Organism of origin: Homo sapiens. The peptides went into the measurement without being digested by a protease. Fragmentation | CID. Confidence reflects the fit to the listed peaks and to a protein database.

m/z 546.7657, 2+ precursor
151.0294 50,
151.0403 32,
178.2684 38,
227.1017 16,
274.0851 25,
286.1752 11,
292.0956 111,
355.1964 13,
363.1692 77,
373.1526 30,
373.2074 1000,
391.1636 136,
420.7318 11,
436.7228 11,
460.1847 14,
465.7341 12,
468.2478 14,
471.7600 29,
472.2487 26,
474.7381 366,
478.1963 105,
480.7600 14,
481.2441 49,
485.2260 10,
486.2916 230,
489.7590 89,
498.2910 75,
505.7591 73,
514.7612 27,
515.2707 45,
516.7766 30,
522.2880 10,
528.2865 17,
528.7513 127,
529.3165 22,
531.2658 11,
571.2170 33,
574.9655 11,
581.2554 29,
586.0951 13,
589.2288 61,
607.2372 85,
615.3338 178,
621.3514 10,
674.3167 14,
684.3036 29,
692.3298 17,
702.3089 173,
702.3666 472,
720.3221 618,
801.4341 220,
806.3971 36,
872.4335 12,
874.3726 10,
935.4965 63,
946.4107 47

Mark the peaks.
y3 +PEK 373.2074; y4 +I 486.2916; y5 +E 615.3338; y6 +S 702.3666; y7 +V 801.4341; y8^2+ +M(+15.99) 474.7381; b3 +GSM(+15.99) 292.0956; b4 +V 391.1636; b5 +S 478.1963; b6 +E 607.2372; b7 +I 720.3221; b9 +PE 946.4107; y3-H2O 355.1964; y8-H2O^2+ 465.7341; b3-H2O 274.0851; b4-H2O 373.1526; b5-H2O 460.1847; b6-H2O 589.2288; b7-H2O 702.3089; a4 363.1692; a7 692.3298; PE internal 227.1017

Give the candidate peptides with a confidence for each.
1. GSM(+15.99)VSEIPEK (confident)

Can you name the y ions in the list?
y3, y4, y5, y6, y7 and y8.

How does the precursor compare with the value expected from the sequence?
A theoretical m/z of 546.7657 puts the error at 0.0 ppm.